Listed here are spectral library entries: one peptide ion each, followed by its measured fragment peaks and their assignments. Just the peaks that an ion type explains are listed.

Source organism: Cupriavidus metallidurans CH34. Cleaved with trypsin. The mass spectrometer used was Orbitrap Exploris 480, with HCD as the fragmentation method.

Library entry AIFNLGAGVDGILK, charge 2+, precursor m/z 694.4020
147.11	234	y1
157.13	999	a2
171.11	128	LG internal
185.13	419	b2
200.14	127	NL-28 internal
228.13	185	NL internal
234.12	113	FN-28 internal
260.20	186	y2
262.12	554	FN internal
285.16	189	NLG internal
299.17	130	LGAG internal
375.20	207	IFN internal
430.30	343	y4
545.32	247	y5
701.42	444	y7
772.45	158	y8
829.47	929	y9
942.56	229	y10
1056.60	153	y11
How sure: confident, 99%

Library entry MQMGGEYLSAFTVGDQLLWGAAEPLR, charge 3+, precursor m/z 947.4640
201.12	49	LS internal
211.14	41	PL internal
231.11	74	FT-18 internal
242.15	60	QL internal
243.08	79	b2-17
244.09	97	DQ internal
249.12	49	FT internal
260.11	324	b2
301.11	110	GDQ internal
315.14	36	WGA internal
368.23	149	y3-17
375.13	41	MGGE internal
385.26	570	y3
391.15	40	b3
400.18	83	VGDQ internal
414.20	45	GDQL internal
441.73	66	y8-17(2+)
514.30	238	y4
585.34	234	y5
634.23	74	b6
656.38	220	y6
713.39	999	y7
797.30	61	b7
899.47	861	y8
910.39	119	b8
997.40	63	b9
1012.56	504	y9
1050.44	63	b10-18
1068.46	69	b10
1125.64	153	y10
1215.50	58	b11
1253.69	87	y11
1298.57	58	b12-18
1299.56	62	b12-17
1316.55	46	b12
1368.72	65	y12
1425.75	240	y13
How sure: confident, 99%

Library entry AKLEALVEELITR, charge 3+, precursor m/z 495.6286
158.09	156	y1-17
175.12	795	y1
185.16	213	LV-28 internal
197.13	233	IT-18 internal
200.14	287	b2
201.12	183	VE-28 internal
213.16	156	LV internal
215.14	262	IT internal
229.12	179	VE internal
243.13	175	LE internal
259.14	196	y2-17
276.17	565	y2
314.17	325	LEA internal
389.25	876	y3
427.26	147	LEAL internal
442.26	150	b4
502.33	831	y4
513.30	263	b5
613.37	166	y5-18
626.39	466	b6
631.38	818	y5
742.40	281	y6-18
743.39	156	y6-17
760.42	999	y6
How sure: confident, 99%